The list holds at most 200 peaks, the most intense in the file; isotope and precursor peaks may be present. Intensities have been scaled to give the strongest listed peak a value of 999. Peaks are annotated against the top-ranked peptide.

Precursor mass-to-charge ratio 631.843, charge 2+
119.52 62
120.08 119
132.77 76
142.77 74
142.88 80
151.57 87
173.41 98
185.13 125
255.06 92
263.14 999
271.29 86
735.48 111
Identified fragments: 120.08 (immonium F) | 185.13 (b2) | 263.14 (y2)
Sequence: ALFPLAGSATAPF
ID confidence: low

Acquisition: Source species: Ferrimicrobium acidiphilum DSM 19497. Digestion protease: trypsin. Data were collected with HCD fragmentation on Orbitrap Fusion.